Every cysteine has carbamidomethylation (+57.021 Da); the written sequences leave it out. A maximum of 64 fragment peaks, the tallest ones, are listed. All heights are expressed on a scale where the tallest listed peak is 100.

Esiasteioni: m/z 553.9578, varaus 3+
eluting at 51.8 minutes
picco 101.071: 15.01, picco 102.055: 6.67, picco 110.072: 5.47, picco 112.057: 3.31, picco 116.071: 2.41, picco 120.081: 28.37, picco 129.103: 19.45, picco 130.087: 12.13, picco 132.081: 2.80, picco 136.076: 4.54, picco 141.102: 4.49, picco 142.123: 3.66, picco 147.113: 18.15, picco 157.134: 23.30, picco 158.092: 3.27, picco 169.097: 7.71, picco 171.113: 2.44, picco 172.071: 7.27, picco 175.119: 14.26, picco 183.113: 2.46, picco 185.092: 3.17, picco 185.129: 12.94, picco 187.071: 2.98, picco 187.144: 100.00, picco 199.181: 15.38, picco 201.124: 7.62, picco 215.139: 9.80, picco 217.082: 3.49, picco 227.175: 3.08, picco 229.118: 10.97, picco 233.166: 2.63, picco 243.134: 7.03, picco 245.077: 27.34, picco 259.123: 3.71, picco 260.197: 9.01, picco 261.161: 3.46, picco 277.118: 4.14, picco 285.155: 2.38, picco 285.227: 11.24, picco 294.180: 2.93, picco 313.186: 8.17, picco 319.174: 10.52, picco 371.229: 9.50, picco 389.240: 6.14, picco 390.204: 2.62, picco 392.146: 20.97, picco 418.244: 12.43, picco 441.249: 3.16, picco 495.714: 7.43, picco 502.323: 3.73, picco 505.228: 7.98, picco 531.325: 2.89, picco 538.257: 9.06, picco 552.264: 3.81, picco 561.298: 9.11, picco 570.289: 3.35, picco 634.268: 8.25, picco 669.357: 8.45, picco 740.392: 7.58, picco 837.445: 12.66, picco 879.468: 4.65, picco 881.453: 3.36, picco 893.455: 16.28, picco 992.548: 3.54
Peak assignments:
y1	175.12
y3	319.17
y4	418.24
y5	531.33
b2	172.07
b3	285.16
y1-NH3	158.09
imm(E)	102.06
Likeliest peptide: GNIIASSEEDLIVGSR [very likely, 90%]
Elemental formula: C69H118N20O27 | Precursor mass error: +2.4 ppm | Backbone bonds with an ion: 6 of 15 | Protein match: Thioredoxin domain-containing protein (TPE_2389, S6A1R6) | Residues: 327-342 | Order not fixed by the main ion series: G1-N2, I4-L11, G14-S15

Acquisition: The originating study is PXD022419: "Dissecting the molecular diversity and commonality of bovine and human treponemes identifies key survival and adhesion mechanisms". Sample details: organism: Treponema pedis; material: cell pellet. Proteins were cut into peptides with trypsin. Mass spectrometer used: Q Exactive.